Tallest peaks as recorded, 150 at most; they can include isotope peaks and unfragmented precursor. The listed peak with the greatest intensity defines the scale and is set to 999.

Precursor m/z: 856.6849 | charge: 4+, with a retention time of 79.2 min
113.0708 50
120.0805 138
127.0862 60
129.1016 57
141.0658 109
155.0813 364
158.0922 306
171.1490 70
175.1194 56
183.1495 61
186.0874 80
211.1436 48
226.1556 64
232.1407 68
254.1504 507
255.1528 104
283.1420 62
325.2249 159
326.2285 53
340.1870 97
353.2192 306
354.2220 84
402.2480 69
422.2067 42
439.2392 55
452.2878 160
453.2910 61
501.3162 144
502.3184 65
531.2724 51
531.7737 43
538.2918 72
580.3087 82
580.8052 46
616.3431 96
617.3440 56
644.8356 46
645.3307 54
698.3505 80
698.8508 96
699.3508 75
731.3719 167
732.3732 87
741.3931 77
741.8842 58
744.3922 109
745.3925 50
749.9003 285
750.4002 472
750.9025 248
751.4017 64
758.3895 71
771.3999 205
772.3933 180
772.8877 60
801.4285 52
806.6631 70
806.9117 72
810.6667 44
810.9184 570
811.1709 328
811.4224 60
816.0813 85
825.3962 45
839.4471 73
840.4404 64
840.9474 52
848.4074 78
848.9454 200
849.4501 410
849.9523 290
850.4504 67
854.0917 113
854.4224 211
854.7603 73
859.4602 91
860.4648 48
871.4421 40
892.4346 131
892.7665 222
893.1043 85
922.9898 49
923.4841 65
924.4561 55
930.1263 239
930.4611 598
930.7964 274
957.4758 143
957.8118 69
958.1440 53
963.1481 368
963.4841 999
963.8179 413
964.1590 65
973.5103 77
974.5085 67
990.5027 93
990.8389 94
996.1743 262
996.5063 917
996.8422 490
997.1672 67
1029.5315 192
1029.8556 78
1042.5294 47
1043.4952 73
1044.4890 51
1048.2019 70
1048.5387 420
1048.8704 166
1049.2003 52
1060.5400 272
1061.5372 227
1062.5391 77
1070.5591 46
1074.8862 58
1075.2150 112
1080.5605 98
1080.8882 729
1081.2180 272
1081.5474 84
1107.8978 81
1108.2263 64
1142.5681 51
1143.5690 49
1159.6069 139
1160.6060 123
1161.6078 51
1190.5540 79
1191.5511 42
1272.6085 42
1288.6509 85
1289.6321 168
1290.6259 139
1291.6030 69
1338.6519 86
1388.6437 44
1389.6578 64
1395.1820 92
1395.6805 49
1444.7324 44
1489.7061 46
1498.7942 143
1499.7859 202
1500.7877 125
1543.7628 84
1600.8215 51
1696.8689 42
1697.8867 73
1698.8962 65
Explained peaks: 120.0805 (imm(F)); 158.0922 (a(2)+); 175.1194 (y(1)+); 186.0874 (b(2)+); 232.1407 (y(2)+); 254.1504 (int(PGV)); 255.1528 (int(PGV) M+1); 283.1420 (b(3)+); 340.1870 (int(PLE)); 353.2192 (int(PGVV)); 354.2220 (int(PGVV) M+1); 402.2480 (y(4)+); 422.2067 (b(5)-NH3+); 452.2878 (int(PGVVV)); 453.2910 (int(PGVVV) M+1); 501.3162 (y(5)+); 502.3184 (y(5)+ M+1); 538.2918 (int(PTPLE)); 580.3087 (y(11)++); 580.8052 (y(11)++ M+1); 616.3431 (y(6)+); 617.3440 (y(6)+ M+1); 644.8356 (y(12)++); 731.3719 (y(7)+); 732.3732 (y(7)+ M+1); 741.3931 (y(14)-NH3++); 749.9003 (y(14)++); 750.4002 (y(14)++ M+1); 750.9025 (y(14)++ M+2); 751.4017 (y(14)++ M+3); 840.4404 (y(16)-NH3++); 840.9474 (y(16)-NH3++ M+1); 848.9454 (y(16)++); 859.4602 (y(8)+); 860.4648 (y(8)+ M+1); 963.4841 (b(18)++); 973.5103 (y(9)+); 974.5085 (y(9)+ M+1); 1042.5294 (y(10)-H2O+); 1060.5400 (y(10)+); 1061.5372 (y(10)+ M+1); 1062.5391 (y(10)+ M+2); 1142.5681 (y(11)-NH3+); 1143.5690 (y(11)-NH3+ M+1); 1159.6069 (y(11)+); 1160.6060 (y(11)+ M+1); 1161.6078 (y(11)+ M+2); 1288.6509 (y(12)+); 1498.7942 (y(14)+); 1499.7859 (y(14)+ M+1); 1500.7877 (y(14)+ M+2)
Putative peptide: NAPGVVVIDDRESNNFPTPLEVSNKDDVAVGR
How sure: 0.99
Other possibilities: none
Molecular formula: C146H235N43O52 | Monoisotopic mass: 3422.7066 Da | Matched intensity: 35% | Cleavages seen: 15 of 31 | Source protein: aspartate-semialdehyde dehydrogenase (KIW84_070154, A0A9D4VFF3) | Position in protein: 308-339

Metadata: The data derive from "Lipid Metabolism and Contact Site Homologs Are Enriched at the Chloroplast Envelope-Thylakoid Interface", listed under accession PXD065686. Species of origin: Lathyrus oleraceus. The study asks how lipids move from the chloroplast envelope to the thylakoid membrane, testing for direct membrane contacts. Pea chloroplast membranes were split into inner envelope and thylakoid fractions and then separated on continuous sucrose gradients. Serial gradient fractions were profiled by proteomics to find proteins enriched in an intermediate-density membrane population. Recorded for this sample: material: chloroplast membrane fraction; extract: sucrose gradient membrane fraction, in-gel tryptic digest. The proteins had been digested by trypsin. MS instrument: Orbitrap Eclipse.